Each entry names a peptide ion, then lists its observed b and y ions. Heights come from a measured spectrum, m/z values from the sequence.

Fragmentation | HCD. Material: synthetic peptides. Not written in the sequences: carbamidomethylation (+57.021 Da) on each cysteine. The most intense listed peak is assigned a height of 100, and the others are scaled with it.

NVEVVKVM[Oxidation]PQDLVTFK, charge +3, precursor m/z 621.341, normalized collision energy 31
picco 147.113: 32 <y1>
picco 214.119: 83 <b2>
picco 294.181: 33 <y2>
picco 343.161: 28 <b3>
picco 395.229: 49 <y3>
picco 442.230: 5 <b4>
picco 474.263: 17 <y8^2>
picco 494.297: 13 <y4>
picco 547.781: 3 <y9^2>
picco 607.381: 25 <y5>
picco 661.363: 61 <y11^2>
picco 710.897: 49 <y12^2>
picco 722.408: 16 <y6>
picco 760.431: 42 <y13^2>
picco 824.953: 100 <y14^2>
picco 850.467: 6 <y7>
picco 874.487: 3 <y15^2>
picco 947.520: 86 <y8>
picco 1094.555: 31 <y9>
picco 1193.623: 29 <y10>
picco 1321.718: 8 <y11>

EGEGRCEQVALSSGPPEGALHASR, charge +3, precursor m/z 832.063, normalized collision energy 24
picco 333.188: 12 <y3>
picco 470.247: 6 <y4>
picco 473.688: 6 <b8^2>
picco 517.773: 100 <y10^2>
picco 523.222: 19 <b9^2>
picco 546.283: 31 <y11^2>
picco 558.741: 38 <b10^2>
picco 589.799: 12 <y12^2>
picco 615.283: 19 <b11^2>
picco 633.315: 12 <y13^2>
picco 658.799: 19 <b12^2>
picco 689.857: 6 <y14^2>
picco 711.390: 6 <y7>
picco 725.376: 6 <y15^2>
picco 937.485: 25 <y9>
picco 1034.538: 50 <y10>
picco 1045.437: 6 <b9>
picco 1091.559: 25 <y11>
picco 1116.474: 12 <b10>
picco 1178.591: 19 <y12>
picco 1229.558: 12 <b11>
picco 1265.623: 19 <y13>
picco 1403.622: 12 <b13>
picco 1460.643: 19 <b14>

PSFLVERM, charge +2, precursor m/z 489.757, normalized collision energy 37
picco 150.058: 9 <y1>
picco 185.092: 27 <b2>
picco 306.159: 14 <y2>
picco 332.160: 9 <b3>
picco 435.202: 8 <y3>
picco 534.270: 37 <y4>
picco 647.354: 37 <y5>
picco 794.423: 50 <y6>
picco 881.455: 100 <y7>

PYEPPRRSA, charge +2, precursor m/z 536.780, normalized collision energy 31
picco 261.123: 19 <b2>
picco 333.188: 3 <y3>
picco 342.201: 100 <y6^2>
picco 390.166: 16 <b3>
picco 492.257: 3 <b8^2>
picco 683.395: 13 <y6>

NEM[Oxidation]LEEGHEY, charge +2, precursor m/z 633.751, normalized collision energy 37
picco 182.081: 30 <y1>
picco 244.093: 100 <b2>
picco 311.124: 5 <y2>
picco 382.148: 5 <y6^2>
picco 391.128: 66 <b3>
picco 448.183: 85 <y3>
picco 504.212: 5 <b4>
picco 505.204: 74 <y4>
picco 634.247: 67 <y5>
picco 763.289: 54 <y6>
picco 876.373: 57 <y7>
picco 1023.409: 13 <y8>

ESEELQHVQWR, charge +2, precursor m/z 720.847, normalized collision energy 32
picco 175.119: 24 <y1>
picco 217.082: 11 <b2>
picco 346.124: 17 <b3>
picco 361.198: 23 <y2>
picco 363.196: 14 <y5^2>
picco 427.225: 7 <y6^2>
picco 475.167: 15 <b4>
picco 483.767: 9 <y7^2>
picco 489.257: 53 <y3>
picco 548.288: 13 <y8^2>
picco 588.325: 58 <y4>
picco 612.810: 14 <y9^2>
picco 656.326: 26 <y10^2>
picco 725.384: 100 <y5>
picco 853.443: 81 <y6>
picco 952.437: 13 <b8>
picco 966.527: 44 <y7>
picco 1095.569: 24 <y8>
picco 1224.612: 8 <y9>

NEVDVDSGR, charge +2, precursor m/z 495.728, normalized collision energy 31
picco 175.119: 14 <y1>
picco 232.140: 6 <y2>
picco 244.093: 83 <b2>
picco 319.172: 96 <y3>
picco 343.161: 22 <b3>
picco 434.199: 80 <y4>
picco 458.188: 5 <b4>
picco 533.268: 71 <y5>
picco 648.295: 100 <y6>
picco 747.363: 94 <y7>
picco 876.406: 7 <y8>

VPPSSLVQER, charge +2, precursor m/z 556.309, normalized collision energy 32
picco 175.119: 3 <y1>
picco 197.128: 12 <b2>
picco 432.220: 2 <y3>
picco 458.248: 20 <y8^2>
picco 506.775: 100 <y9^2>
picco 531.289: 4 <y4>
picco 644.373: 2 <y5>
picco 731.405: 6 <y6>
picco 818.437: 12 <y7>
picco 915.489: 89 <y8>
picco 1012.542: 3 <y9>

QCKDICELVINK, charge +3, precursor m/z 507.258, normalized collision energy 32
picco 147.113: 26 <y1>
picco 237.158: 3 <y4^2>
picco 261.156: 100 <y2>
picco 289.096: 6 <b2>
picco 293.700: 2 <y5^2>
picco 323.155: 3 <b5^2>
picco 374.240: 79 <y3>
picco 403.170: 19 <b6^2>
picco 438.236: 9 <y7^2>
picco 467.691: 9 <b7^2>
picco 473.308: 81 <y4>
picco 524.234: 8 <b8^2>
picco 532.218: 12 <b4>
picco 586.392: 56 <y5>
picco 616.339: 7 <y10^2>
picco 645.302: 14 <b5>
picco 696.355: 8 <y11^2>
picco 715.435: 40 <y6>
picco 805.333: 2 <b6>
picco 875.466: 13 <y7>
picco 934.376: 4 <b7>
picco 988.550: 2 <y8>
picco 1047.460: 2 <b8>
picco 1103.577: 3 <y9>

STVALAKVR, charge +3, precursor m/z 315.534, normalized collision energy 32
picco 175.119: 44 <y1>
picco 189.087: 8 <b2>
picco 237.163: 9 <y4^2>
picco 274.187: 18 <y2>
picco 293.705: 11 <y5^2>
picco 329.224: 20 <y6^2>
picco 402.282: 33 <y3>
picco 473.319: 100 <y4>
picco 586.404: 50 <y5>
picco 657.441: 68 <y6>

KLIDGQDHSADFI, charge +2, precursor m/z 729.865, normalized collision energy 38
picco 132.102: 14 <y1>
picco 242.186: 59 <b2>
picco 279.170: 41 <y2>
picco 355.270: 50 <b3>
picco 454.235: 41 <b8^2>
picco 470.297: 41 <b4>
picco 497.751: 36 <b9^2>
picco 533.270: 14 <b10^2>
picco 590.783: 100 <b11^2>
picco 655.377: 9 <b6>
picco 689.325: 32 <y6>
picco 770.404: 45 <b7>
picco 804.352: 9 <y7>
picco 907.463: 18 <b8>
picco 989.432: 23 <y9>
picco 994.495: 9 <b9>
picco 1104.459: 23 <y10>
picco 1180.559: 18 <b11>
picco 1217.543: 23 <y11>
picco 1330.627: 9 <y12>